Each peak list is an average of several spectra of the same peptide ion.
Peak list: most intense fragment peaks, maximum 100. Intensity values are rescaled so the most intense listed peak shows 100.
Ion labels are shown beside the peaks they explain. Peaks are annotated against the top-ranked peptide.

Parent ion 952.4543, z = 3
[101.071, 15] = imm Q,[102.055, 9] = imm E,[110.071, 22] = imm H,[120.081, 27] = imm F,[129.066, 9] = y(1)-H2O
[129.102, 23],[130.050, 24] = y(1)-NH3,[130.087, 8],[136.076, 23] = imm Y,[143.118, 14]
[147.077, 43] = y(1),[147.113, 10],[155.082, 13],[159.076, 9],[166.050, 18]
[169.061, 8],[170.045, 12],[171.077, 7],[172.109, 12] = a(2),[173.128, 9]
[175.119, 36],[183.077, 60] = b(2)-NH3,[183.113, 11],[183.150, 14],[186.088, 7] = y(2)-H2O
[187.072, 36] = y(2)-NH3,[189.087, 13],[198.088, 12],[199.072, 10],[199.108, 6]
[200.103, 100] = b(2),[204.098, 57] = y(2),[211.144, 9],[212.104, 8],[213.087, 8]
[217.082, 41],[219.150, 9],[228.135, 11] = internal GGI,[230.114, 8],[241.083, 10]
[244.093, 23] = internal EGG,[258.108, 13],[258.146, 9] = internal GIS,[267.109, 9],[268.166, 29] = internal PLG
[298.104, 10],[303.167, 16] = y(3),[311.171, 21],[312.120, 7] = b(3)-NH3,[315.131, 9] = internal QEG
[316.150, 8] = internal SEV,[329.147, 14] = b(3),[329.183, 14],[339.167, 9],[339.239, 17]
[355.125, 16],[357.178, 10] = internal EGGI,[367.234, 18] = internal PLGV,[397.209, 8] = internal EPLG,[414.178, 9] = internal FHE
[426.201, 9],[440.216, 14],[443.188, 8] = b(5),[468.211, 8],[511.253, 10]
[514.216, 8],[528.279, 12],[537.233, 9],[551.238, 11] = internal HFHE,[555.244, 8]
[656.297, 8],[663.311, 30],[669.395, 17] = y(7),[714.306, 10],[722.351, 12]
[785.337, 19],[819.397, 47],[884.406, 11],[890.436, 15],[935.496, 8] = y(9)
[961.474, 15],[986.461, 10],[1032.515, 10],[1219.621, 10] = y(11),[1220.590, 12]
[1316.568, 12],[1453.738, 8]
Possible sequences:
1. AQEGGISEVDSETVAYHFHEPLGVVGQ | fairly confident, 90%
Mods: none; Monoisotopic mass: 2854.3410 Da; Order not shown by the fragments: A1-Q2, I6-Y16, H17-F18, H19-E20, P21-V24

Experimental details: The sample comes from Escherichia coli. Fragmentation mode: HCD.